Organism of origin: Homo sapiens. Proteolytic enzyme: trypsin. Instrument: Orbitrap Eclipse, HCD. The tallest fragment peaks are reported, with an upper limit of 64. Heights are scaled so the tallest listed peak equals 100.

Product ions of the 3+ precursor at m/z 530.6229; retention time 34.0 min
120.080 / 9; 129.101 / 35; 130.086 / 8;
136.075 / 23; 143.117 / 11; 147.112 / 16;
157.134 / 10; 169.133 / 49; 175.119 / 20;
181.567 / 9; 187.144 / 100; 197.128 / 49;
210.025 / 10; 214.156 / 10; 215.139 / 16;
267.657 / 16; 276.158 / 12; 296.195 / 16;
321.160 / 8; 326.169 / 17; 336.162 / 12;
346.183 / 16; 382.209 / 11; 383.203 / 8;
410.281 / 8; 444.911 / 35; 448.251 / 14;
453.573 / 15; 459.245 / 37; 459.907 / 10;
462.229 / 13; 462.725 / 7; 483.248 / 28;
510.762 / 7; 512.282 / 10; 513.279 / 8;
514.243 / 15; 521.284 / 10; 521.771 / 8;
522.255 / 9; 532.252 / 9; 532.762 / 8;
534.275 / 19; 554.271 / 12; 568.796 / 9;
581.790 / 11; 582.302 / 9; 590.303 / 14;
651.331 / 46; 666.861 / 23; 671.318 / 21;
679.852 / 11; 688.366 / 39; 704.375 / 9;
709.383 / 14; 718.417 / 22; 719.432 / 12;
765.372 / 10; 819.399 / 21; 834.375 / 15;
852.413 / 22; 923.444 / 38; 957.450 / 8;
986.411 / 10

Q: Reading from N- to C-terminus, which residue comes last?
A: R = arginine.

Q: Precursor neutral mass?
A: Neutral mass: 1588.847 Da; formula: (m/z − 1.00728) × 3.

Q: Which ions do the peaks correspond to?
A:
y1 175.119
y3 346.183
y4 483.248
y5 554.271
y6 651.331
y6 2+ 326.169
y7 765.372
y8 852.413
y9 923.444
y9 2+ 462.229
y11 2+ 590.303
y13 2+ 688.366
y13 3+ 459.245
b2 215.139
b13 2+ 679.852
y10-NH3 2+ 532.252
y11-NH3 2+ 581.790
b2-H2O 197.128
a2 187.144
int(PVV) 296.195

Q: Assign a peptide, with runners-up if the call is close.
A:
#1 TIPVVR[Deamidated]ASNPAHNGR (confidence 0.90)